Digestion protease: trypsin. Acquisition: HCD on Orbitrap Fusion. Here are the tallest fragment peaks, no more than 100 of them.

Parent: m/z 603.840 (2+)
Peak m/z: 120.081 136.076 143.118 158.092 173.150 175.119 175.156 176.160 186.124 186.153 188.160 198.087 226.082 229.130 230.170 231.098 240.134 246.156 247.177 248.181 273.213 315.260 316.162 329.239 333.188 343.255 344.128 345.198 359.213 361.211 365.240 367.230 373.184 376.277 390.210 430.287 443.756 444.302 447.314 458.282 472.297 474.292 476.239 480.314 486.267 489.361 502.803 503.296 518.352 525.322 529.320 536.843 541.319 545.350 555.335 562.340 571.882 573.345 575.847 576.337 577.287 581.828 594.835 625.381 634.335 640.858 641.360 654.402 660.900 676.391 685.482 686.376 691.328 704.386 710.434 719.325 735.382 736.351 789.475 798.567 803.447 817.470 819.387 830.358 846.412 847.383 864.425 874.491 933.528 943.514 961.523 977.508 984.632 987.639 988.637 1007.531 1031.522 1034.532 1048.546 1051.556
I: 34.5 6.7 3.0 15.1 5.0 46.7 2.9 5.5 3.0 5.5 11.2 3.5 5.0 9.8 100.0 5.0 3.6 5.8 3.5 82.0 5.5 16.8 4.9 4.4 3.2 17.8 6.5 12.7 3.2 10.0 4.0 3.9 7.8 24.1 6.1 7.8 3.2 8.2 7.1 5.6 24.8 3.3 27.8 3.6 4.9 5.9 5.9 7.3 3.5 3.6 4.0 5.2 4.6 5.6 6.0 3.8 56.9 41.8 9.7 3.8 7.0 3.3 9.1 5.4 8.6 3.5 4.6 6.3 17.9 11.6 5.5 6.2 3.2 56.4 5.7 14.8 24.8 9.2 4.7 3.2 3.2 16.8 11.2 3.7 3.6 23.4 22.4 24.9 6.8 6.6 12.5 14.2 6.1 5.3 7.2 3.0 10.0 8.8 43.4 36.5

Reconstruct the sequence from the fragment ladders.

For precursor m/z 603.840 and charge 2+: neutral mass 1205.665 Da.

y ladder, starting at 19.018 for water plus a proton, read from the C-terminus:
y1 175.119: +156.101 = R
y2 246.156: +71.037 = A
y3 333.188: +87.032 = S
y4 390.210: +57.022 = G
y5 503.296: +113.086 = L/I
y6 634.335: +131.039 = M
y7 735.382: +101.047 = T
y8 864.425: +129.043 = E
Gap from the last y ion to MH+: 342.25 = L/I with the terminal +229.16

b series from the N-terminal end, starting value H+ (1.007):
b1 343.255: +342.248 = L/I with the terminal +229.16
b2 472.297: +129.042 = E
b3 573.345: +101.048 = T
b4 704.386: +131.041 = M
b5 817.470: +113.084 = L/I
b6 874.491: +57.021 = G
b7 961.523: +87.032 = S
Difference between MH+ less water and the last b ion: 227.14 = maybe A + R, or L/I + N, or Q + V; order not shown

The peptide that matches is (+229.16)-LETMLGSAR, with a calculated mass of 1205.664 Da. The ladders do not distinguish L from I.

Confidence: 99%
Fragment annotation:
ion	m/z
y1	175.119
y2	246.156
y3	333.188
y4	390.210
y5	503.296
y6	634.335
y7	735.382
y8	864.425
b1	343.255
b2	472.297
b3	573.345
b4	704.386
b5	817.470
b6	874.491
b7	961.523
y1-NH3	158.092
y2-NH3	229.130
y3-NH3	316.162
y4-NH3	373.184
y5-NH3	486.267
y8-H2O	846.412
b3-H2O	555.335
b4-H2O	686.376
b7-H2O	943.514
a1	315.260
a2	444.302
a3	545.350
a4	676.391
a5	789.475
a7	933.528
parent-H2O^2+	594.835
whole tag	230.170